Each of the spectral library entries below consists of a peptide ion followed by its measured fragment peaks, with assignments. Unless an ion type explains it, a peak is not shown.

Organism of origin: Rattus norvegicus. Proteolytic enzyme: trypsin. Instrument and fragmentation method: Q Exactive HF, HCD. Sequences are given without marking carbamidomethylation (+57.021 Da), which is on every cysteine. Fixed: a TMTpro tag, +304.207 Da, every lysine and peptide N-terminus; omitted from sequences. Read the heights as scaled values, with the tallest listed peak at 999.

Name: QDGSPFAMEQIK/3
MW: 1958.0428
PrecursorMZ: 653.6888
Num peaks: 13
120.081 165 Imm-F
305.214 286 whole tag
316.166 103 internal PFA
433.273 96 b1
451.320 999 y1
548.300 112 b2
564.404 265 y2
605.322 86 b3
664.359 115 a4
674.343 332 b4-H2O
692.354 520 b4
936.475 105 b6
1007.512 104 b7
How sure: 0.99

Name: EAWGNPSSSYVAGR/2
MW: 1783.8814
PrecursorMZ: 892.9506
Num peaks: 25
136.076 227 Imm-Y
158.093 161 y1-NH3
175.119 521 y1
232.141 115 y2
286.151 122 y3-NH3
303.178 188 y3
305.215 312 whole tag
402.246 148 y4
406.262 326 a1
434.258 999 b1
505.295 650 b2
522.221 122 internal PSSSY
565.310 162 y5
652.343 141 y6
663.379 132 a3
691.374 219 b3
748.397 255 b4
834.442 106 a5
862.439 638 b5
923.459 667 y9
1020.476 115 y10-NH3
1037.503 127 y10
1094.524 357 y11
1280.604 252 y12
1351.640 488 y13
How sure: 0.99

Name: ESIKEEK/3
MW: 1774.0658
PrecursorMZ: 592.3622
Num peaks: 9
305.214 827 whole tag
406.262 196 a1
434.257 550 b1
451.320 999 y1
521.289 356 b2
580.362 216 y2
606.378 130 a3
634.373 174 b3
709.405 205 y3
How sure: 0.99

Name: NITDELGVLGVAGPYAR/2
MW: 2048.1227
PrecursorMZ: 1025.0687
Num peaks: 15
136.076 319 Imm-Y
175.119 485 y1
305.214 367 whole tag
391.263 178 a1
419.257 999 b1
504.347 264 a2
532.342 281 b2
546.267 168 y5-NH3
563.294 211 y5
634.331 177 y6
748.416 407 b4
790.421 164 y8
877.459 229 b5
1047.565 185 b7
1301.722 270 y13
How sure: 0.99